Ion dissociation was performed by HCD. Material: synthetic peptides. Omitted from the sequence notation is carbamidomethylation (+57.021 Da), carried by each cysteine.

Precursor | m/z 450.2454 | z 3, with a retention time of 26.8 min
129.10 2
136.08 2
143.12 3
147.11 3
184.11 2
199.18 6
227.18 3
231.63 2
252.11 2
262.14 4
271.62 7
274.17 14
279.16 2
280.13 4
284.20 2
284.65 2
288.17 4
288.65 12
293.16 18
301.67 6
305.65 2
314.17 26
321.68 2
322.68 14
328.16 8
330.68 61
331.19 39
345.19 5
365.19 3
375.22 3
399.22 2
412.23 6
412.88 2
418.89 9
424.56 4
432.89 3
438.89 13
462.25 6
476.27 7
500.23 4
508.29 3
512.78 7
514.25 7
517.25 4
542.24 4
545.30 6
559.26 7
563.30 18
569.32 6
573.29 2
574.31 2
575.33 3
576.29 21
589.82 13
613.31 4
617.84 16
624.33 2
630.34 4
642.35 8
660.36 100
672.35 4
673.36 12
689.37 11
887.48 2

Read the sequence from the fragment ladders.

The precursor ion at m/z 450.2454 carries charge 3+, so its neutral mass is 1347.714 Da.

The y-ion series, read from the C-terminus, with a start of 19.018 (water plus a proton):
y1 147.11: +128.09 = K
y2 262.14: +115.03 = D
y3 375.22: +113.08 = L/I
y4 476.27: +101.05 = T
y5 563.30: +87.03 = S
y6 660.36: +97.06 = P
y8 887.48: +227.12 = a mass that would fit A + R, or L/I + N, or Q + V
Mass difference, last y ion to MH+: 461.24 = residues left unassigned

b series, read from the N-terminus, beginning at a proton (1.007):
b ion 462.25: +461.24 = residues left unassigned
b ion 576.29: +114.04 = N
b ion 689.37: +113.08 = L/I

Combined: [461.24]NLPSTLDK. These steps give only the mass of each gap. Each L may be isoleucine.

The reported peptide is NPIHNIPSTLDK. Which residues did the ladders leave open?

- NPIH: calculated 461.239, observed 461.24
Its calculated mass is 1347.715 Da, and the precursor gives 1347.714.

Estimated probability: 99%
Fragment annotation: 129.10 -> y1-H2O | 147.11 -> y1 | 184.11 -> a2 | 231.63 -> b4++ | 252.11 -> int HN | 262.14 -> y2 | 280.13 -> b5-NH3++ | 288.65 -> b5++ | 321.68 -> y6-H2O++ | 330.68 -> y6++ | 345.19 -> b6++ | 365.19 -> int IHN | 375.22 -> y3 | 399.22 -> int IPST | 412.23 -> y11+++ | 462.25 -> b4 | 476.27 -> y4 | 512.78 -> y9++ | 514.25 -> int PSTLD | 559.26 -> b5-NH3 | 563.30 -> y5 | 569.32 -> y10++ | 575.33 -> int PIHNI | 576.29 -> b5 | 617.84 -> y11++ | 642.35 -> y6-H2O | 660.36 -> y6 | 672.35 -> b6-NH3 | 689.37 -> b6 | 887.48 -> y8